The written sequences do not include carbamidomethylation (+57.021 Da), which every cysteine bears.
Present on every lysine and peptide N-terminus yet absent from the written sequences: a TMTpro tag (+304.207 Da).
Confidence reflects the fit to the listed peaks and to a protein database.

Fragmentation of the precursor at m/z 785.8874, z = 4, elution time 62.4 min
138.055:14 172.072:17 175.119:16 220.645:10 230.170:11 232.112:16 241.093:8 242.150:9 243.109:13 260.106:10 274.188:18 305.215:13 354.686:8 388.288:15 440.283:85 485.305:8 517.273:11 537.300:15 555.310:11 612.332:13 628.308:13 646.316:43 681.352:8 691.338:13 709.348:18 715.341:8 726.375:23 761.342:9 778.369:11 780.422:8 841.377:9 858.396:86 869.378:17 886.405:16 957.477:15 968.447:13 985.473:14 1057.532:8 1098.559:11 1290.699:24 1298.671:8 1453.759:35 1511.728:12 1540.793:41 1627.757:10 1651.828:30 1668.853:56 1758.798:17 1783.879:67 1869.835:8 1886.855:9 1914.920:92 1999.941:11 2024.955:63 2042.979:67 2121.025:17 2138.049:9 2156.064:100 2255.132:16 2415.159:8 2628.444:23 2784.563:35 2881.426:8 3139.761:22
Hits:
1. NGSYCVLQMDQSYKPDENEVR [99%]
Molecular formula: C121[13C]14H212N32[15N]4O45S2; Mass error: +0.2 ppm; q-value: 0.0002; Source protein: Bifunctional purine biosynthesis protein ATIC (Atic, O35567); Taxon: Rattus norvegicus; Measured neutral mass: 3139.520 Da; Order not shown by the fragments: N1-Y4, N18-E19
Ion assignments:
175.119  y1
232.112  int CV-CO
242.150  int LQ
260.106  int CV
274.188  y2
305.215  whole tag
517.273  y4
628.308  y5-H2O
646.316  y5
709.348  b4-NH3
726.375  b4
761.342  y6
841.377  y7-NH3
858.396  y7
869.378  b5-NH3
886.405  b5
957.477  a6
968.447  b6-NH3
985.473  b6
1098.559  b7
1290.699  y8
1453.759  y9
1540.793  y10
1651.828  y11-NH3
1668.853  y11
1783.879  y12
1914.920  y13
2024.955  y14-H2O
2042.979  y14
2138.049  y15-H2O
2156.064  y15
2255.132  y16
2415.159  y17

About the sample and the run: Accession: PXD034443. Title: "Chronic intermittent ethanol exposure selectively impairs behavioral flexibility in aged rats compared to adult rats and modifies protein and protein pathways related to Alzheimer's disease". Sampled organism(s): Rattus norvegicus. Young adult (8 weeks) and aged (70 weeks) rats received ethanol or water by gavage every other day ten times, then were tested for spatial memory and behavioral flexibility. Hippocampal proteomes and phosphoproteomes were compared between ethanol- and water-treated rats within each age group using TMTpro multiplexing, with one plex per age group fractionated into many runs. The sample: material: hippocampus; time: young adult (8 weeks old at start); tmt mix: ethanol gavage and water gavage rats; fraction: 1. Proteins were subjected to digestion with trypsin. What were the spectra measured on? Q Exactive HF.